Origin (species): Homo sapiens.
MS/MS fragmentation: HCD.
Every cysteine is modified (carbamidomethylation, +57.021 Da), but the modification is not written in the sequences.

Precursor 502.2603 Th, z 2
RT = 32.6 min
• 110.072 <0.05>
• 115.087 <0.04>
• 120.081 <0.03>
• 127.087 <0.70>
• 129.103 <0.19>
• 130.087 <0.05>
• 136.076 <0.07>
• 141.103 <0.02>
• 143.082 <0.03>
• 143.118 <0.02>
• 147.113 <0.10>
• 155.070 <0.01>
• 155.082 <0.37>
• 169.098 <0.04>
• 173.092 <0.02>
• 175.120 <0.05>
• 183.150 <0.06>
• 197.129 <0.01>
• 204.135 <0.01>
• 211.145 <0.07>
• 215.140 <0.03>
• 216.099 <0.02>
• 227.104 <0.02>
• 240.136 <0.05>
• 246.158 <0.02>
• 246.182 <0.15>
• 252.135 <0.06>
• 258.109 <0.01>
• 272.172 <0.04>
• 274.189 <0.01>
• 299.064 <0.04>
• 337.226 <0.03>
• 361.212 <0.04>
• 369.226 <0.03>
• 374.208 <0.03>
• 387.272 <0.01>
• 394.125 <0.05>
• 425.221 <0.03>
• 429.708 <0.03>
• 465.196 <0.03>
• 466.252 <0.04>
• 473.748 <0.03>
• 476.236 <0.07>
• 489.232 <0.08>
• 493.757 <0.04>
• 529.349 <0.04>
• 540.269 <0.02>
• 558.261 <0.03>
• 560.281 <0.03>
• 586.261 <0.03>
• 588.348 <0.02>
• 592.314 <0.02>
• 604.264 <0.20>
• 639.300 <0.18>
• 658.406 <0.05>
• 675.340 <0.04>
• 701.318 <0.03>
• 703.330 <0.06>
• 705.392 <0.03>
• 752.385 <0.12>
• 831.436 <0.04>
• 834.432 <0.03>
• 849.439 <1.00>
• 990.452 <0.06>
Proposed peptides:
1. GPPLYDDVK (confident)
Modified residues: none | Theoretical neutral mass: 1002.5022 Da | Error: +3.8 ppm | Bonds covered: 8 of 8 | Protein match: Phosphatidylinositol 3,4,5-trisphosphate 3-phosphatase TPTE2 (TPTE2, Q6XPS3) | Protein positions: 451-459 | Precursor neutral mass: 1002.506 Da | Order taken from the database: none
Ions assigned:
• 110.072 <0.05> unassigned
• 115.087 <0.04> unassigned
• 120.081 <0.03> unassigned
• 127.087 <0.70> a2
• 129.103 <0.19> y1-H2O
• 130.087 <0.05> y1-NH3
• 136.076 <0.07> Imm-Y
• 141.103 <0.02> unassigned
• 143.082 <0.03> unassigned
• 143.118 <0.02> unassigned
• 147.113 <0.10> y1
• 155.070 <0.01> unassigned
• 155.082 <0.37> b2
• 169.098 <0.04> unassigned
• 173.092 <0.02> unassigned
• 175.120 <0.05> unassigned
• 183.150 <0.06> internal-PL-CO
• 197.129 <0.01> unassigned
• 204.135 <0.01> unassigned
• 211.145 <0.07> internal-PL
• 215.140 <0.03> unassigned
• 216.099 <0.02> unassigned
• 227.104 <0.02> unassigned
• 240.136 <0.05> unassigned
• 246.158 <0.02> unassigned
• 246.182 <0.15> y2
• 252.135 <0.06> b3
• 258.109 <0.01> unassigned
• 272.172 <0.04> unassigned
• 274.189 <0.01> unassigned
• 299.064 <0.04> unassigned
• 337.226 <0.03> unassigned
• 361.212 <0.04> y3
• 369.226 <0.03> unassigned
• 374.208 <0.03> internal-PLY
• 387.272 <0.01> unassigned
• 394.125 <0.05> internal-YDD
• 425.221 <0.03> y7++
• 429.708 <0.03> unassigned
• 465.196 <0.03> unassigned
• 466.252 <0.04> unassigned
• 473.748 <0.03> y8++
• 476.236 <0.07> y4
• 489.232 <0.08> internal-PLYD
• 493.757 <0.04> unassigned
• 529.349 <0.04> unassigned
• 540.269 <0.02> unassigned
• 558.261 <0.03> unassigned
• 560.281 <0.03> unassigned
• 586.261 <0.03> unassigned
• 588.348 <0.02> unassigned
• 592.314 <0.02> unassigned
• 604.264 <0.20> internal-PLYDD
• 639.300 <0.18> y5
• 658.406 <0.05> unassigned
• 675.340 <0.04> unassigned
• 701.318 <0.03> internal-PPLYDD
• 703.330 <0.06> internal-PLYDDV
• 705.392 <0.03> unassigned
• 752.385 <0.12> y6
• 831.436 <0.04> unassigned
• 834.432 <0.03> unassigned
• 849.439 <1.00> y7
• 990.452 <0.06> unassigned